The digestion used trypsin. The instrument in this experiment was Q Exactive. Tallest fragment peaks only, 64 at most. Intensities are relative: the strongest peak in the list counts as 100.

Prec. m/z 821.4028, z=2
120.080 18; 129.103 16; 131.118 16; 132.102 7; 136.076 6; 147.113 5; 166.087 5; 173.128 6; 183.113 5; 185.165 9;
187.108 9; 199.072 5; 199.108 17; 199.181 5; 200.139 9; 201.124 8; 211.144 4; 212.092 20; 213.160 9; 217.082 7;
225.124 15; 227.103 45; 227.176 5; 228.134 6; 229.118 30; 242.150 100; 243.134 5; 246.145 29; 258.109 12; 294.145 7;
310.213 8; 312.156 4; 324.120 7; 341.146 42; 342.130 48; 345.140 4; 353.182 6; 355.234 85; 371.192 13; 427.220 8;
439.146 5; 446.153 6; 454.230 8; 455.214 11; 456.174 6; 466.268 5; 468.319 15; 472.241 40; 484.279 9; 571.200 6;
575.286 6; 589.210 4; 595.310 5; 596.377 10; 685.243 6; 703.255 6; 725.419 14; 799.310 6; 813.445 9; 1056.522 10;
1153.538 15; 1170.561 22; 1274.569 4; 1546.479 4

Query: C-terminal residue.
It is leucine or isoleucine (L/I).

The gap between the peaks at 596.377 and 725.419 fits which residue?
A gap of 129.042 fits glutamate (E), residue mass 129.043.

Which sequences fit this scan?
LQLLQESEDNPENI
ID confidence: very high

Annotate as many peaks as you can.
m/z 242.150: b2
m/z 355.234: b3
m/z 227.103: internal-PE
m/z 341.146: internal-NPE
m/z 472.241: y4
m/z 229.118: y2-17
m/z 246.145: y2
m/z 1170.561: b10
m/z 199.108: internal-PE-28
m/z 225.124: b2-17
m/z 468.319: b4
m/z 1153.538: b10-17
m/z 725.419: b6
m/z 371.192: internal-LQE
m/z 258.109: internal-QE
m/z 455.214: y4-17
m/z 1056.522: b9
m/z 596.377: b5
m/z 484.279: internal-LLQE
m/z 454.230: y4-18
m/z 132.102: y1
m/z 217.082: internal-ES
m/z 446.153: internal-SEDN
m/z 456.174: internal-EDNP
m/z 353.182: internal-LQE-18
m/z 228.134: y2-18
m/z 199.181: internal-LL-28
m/z 199.072: internal-ES-18
m/z 227.176: internal-LL
m/z 345.140: internal-QES

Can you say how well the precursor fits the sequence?
The calculated m/z comes out at 821.4019, for an error of +1.0 ppm.